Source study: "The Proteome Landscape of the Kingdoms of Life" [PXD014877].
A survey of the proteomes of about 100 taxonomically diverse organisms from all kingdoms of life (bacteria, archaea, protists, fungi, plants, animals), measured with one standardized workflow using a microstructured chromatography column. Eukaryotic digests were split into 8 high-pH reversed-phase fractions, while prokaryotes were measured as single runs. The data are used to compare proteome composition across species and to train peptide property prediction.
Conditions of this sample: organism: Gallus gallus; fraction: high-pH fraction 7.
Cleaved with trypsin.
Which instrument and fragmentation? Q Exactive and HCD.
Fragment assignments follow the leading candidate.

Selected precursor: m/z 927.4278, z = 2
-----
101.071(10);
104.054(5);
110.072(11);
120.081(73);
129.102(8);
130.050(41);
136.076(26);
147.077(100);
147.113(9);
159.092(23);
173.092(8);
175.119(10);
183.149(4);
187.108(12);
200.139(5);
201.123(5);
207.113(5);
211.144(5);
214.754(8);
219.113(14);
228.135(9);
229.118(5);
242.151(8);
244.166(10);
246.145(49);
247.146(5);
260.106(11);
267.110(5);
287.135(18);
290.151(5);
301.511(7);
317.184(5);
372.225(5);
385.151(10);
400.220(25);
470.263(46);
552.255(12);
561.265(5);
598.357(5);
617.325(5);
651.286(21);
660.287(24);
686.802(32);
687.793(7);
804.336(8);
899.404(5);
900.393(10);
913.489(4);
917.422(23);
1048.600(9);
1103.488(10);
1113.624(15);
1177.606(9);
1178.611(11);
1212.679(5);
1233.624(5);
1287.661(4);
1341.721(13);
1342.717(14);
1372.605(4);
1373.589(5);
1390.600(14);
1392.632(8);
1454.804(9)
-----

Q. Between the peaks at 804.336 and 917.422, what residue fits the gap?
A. The residue matching the gap of 113.086 is leucine or isoleucine (L/I), residue mass 113.084.

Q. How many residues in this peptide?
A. Number of residues: 17.

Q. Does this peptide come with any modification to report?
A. No modifications to list.

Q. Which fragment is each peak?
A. 147.077 is y1+, 246.145 is y2+, 317.184 is y3+, 260.106 is b2+, 804.336 is b8+, 917.422 is b9+, 1103.488 is b10+, 1390.600 is b13+, 130.050 is y1-NH3+, 228.135 is y2-H2O+, 229.118 is y2-NH3+, 899.404 is b9-H2O+, 900.393 is b9-NH3+, 1372.605 is b13-H2O+, 1373.589 is b13-NH3+, 173.092 is internal TA, 219.113 is internal AF, 242.151 is internal QL, 287.135 is internal QGT, 290.151 is internal AFA, 101.071 is imm(Q), 104.054 is imm(M), 120.081 is imm(F), 159.092 is imm(W)

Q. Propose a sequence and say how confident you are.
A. MQGTNGSQLWDTAFAVQ
Match probability: 99%